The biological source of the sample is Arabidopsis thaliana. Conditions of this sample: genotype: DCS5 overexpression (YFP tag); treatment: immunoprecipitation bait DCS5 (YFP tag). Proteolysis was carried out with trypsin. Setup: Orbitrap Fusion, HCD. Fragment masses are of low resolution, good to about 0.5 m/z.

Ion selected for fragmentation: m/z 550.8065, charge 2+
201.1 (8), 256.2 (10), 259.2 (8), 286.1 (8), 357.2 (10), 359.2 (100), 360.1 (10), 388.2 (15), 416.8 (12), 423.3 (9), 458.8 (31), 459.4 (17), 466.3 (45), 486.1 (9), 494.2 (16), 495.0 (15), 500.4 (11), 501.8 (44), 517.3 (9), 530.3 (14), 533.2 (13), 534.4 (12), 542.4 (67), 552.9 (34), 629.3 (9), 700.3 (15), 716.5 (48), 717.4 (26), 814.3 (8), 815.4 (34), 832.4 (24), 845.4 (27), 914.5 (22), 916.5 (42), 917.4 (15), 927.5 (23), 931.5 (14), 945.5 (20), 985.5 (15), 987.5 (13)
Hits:
  LAAEGEAGVRK (confident, 99%)
Calculated mass: 1099.5986 Da
Precursor error: -0.1 ppm
Explained intensity: 32%
Bond coverage: 6 of 10
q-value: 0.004
Neutral mass: 1099.598 Da
Specificity: one end was not made by the enzyme
Stretches of unproven order: G5-E6, G8-K11
Assigned peaks: 459.4 -> y4; 530.3 -> y5; 716.5 -> y7; 845.4 -> y8; 423.3 -> y8^2+; 916.5 -> y9; 458.8 -> y9^2+; 987.5 -> y10; 494.2 -> y10^2+; 256.2 -> b3; 357.2 -> a4; 717.4 -> y7 isotope; 917.4 -> y9 isotope